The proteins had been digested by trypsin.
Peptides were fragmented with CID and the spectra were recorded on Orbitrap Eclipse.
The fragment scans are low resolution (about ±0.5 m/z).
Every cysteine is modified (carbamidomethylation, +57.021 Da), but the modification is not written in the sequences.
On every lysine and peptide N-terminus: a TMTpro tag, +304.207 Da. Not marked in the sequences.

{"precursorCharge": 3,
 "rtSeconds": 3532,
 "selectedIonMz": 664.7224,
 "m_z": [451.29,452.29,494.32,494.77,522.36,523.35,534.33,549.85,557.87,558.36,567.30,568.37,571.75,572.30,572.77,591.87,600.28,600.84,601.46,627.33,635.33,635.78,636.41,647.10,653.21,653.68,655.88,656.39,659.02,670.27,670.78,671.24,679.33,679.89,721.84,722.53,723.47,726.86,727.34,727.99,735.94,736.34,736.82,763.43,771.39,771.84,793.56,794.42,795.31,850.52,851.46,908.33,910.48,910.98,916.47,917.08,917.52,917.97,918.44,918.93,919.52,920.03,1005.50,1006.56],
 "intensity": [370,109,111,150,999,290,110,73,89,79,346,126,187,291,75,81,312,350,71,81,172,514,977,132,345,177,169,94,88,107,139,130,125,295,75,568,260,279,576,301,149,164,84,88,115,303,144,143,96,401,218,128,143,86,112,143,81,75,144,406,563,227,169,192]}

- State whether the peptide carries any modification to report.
  No.

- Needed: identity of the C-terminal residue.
  It is lysine (K).

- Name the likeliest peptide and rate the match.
  YVVPGANHGASIAK
ID confidence: confident
Alternative assignments: none

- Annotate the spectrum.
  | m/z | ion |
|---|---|
| 451.29 | y1+ |
| 452.29 | y1+ iso1 |
| 494.32 | y7++ or b7-H2O++ |
| 522.36 | y2+ |
| 523.35 | y2+ iso1 |
| 567.30 | b2+ |
| 568.37 | b2+ iso1 |
| 572.30 | b8++ |
| 600.28 | b9++ |
| 635.78 | b10++ |
| 659.02 | prec-H2O+++ |
| 679.33 | b11++ |
| 722.53 | y4+ |
| 723.47 | y4+ iso1 |
| 735.94 | b12++ |
| 763.43 | b4+ |
| 771.84 | b13++ |
| 793.56 | y5+ |
| 850.52 | y6+ |
| 851.46 | y6+ iso1 |
| 1005.50 | b7+ |

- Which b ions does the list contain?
  b2, b4, b7, b8, b9, b10, b11, b12 and b13.

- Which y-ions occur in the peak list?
  y1, y2, y4, y5 and y6.